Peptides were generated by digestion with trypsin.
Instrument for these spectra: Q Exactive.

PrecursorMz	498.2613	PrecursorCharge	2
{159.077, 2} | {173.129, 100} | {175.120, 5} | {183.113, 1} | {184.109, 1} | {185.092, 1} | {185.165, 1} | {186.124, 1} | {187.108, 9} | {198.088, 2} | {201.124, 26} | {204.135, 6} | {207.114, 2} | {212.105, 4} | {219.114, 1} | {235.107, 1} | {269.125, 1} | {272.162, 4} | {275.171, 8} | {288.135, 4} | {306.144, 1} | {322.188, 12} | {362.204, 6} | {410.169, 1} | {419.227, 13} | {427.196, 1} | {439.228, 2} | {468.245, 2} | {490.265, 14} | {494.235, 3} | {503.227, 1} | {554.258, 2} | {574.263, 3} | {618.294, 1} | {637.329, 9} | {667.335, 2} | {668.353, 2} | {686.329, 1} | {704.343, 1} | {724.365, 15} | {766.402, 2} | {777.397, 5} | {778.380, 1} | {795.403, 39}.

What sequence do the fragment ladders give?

With a charge of 2+, the precursor at m/z 498.2613 amounts to 994.508 Da as a neutral molecule.

From the C-terminus, the y series, with water plus one proton (19.018) as its origin:
y2 204.135: +185.117 = a gap (could be G + K, in either order)
y3 275.171: +71.036 = A
y4 362.204: +87.033 = S
y5 419.227: +57.023 = G
y6 490.265: +71.038 = A
y7 637.329: +147.064 = F
y8 724.365: +87.036 = S
y9 795.403: +71.038 = A
Whole peptide (MH+) minus the last y ion: 200.11 = a gap (could be L/I + S, or T + V, in either order)

b fragments, read from the N-terminus, starting with one proton (1.007):
b2 201.124: +200.117 = a gap (could be L/I + S, or T + V, in either order)
b3 272.162: +71.038 = A

Combined: <200.117>ASFAGSA<185.117>. These steps give only the mass of each gap.

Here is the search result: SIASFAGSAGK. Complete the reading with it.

SI accounts for the 200.117 gap (calc. 200.116).
GK accounts for the 185.117 gap (calc. 185.116).
Total: 994.508 Da calculated, 994.508 Da from the precursor.

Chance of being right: 99%
Identified fragments: y2 204.14; y3 275.17; y4 362.20; y5 419.23; y6 490.27; y7 637.33; y8 724.37; y9 795.40; b2 201.12; b3 272.16; y2-H2O 186.12; y2-NH3 187.11; y9-H2O 777.40; y9-NH3 778.38; b2-H2O 183.11; a2 173.13; int. AS 159.08; int. SF-CO 207.11; int. FA 219.11; int. SF 235.11; int. ASF-H2O 288.14; int. ASF 306.14